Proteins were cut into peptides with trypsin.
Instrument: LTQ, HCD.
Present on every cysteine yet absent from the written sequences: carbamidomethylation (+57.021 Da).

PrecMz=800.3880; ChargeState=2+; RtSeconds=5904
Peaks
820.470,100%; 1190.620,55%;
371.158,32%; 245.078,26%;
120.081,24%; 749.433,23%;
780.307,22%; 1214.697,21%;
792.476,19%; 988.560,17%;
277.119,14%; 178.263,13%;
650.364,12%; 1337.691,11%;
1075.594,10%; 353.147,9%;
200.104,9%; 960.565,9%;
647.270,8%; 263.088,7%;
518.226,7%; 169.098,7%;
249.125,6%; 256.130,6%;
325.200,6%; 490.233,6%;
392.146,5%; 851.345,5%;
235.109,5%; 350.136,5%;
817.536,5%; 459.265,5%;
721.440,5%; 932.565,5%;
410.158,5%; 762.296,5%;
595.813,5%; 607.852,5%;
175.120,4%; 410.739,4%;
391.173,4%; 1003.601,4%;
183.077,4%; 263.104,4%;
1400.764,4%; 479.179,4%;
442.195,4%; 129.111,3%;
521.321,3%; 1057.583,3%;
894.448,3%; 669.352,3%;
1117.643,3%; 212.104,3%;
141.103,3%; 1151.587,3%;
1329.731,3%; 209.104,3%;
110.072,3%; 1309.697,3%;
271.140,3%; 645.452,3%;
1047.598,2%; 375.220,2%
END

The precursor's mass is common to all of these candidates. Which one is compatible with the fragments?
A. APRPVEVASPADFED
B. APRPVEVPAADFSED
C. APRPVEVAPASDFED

The peptide is APRPVEVAPASDFED (C).

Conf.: 99%
Peak identities: 120.081 is Imm-F, 141.103 is a2, 169.098 is b2, 235.109 is int. DF-CO, 245.078 is y2-H2O, 249.125 is int. FE-CO, 256.130 is int. PAS, 263.088 is y2, 263.104 is int. DF, 277.119 is int. FE, 325.200 is b3, 350.136 is int. SDF, 371.158 is int. PASD, 375.220 is b7^2, 392.146 is y3-H2O, 410.158 is y3, 410.739 is b8^2, 459.265 is b9^2, 479.179 is int. SDFE, 518.226 is int. PASDF, 521.321 is b5, 595.813 is b12^2, 647.270 is int. PASDFE, 650.364 is b6, 669.352 is b13^2, 721.440 is a7, 749.433 is b7, 762.296 is y7-H2O, 780.307 is y7, 792.476 is a8, 820.470 is b8, 851.345 is y8, 960.565 is a10, 988.560 is b10, 1047.598 is a11, 1057.583 is b11-H2O, 1075.594 is b11, 1190.620 is b12, 1309.697 is a13, 1337.691 is b13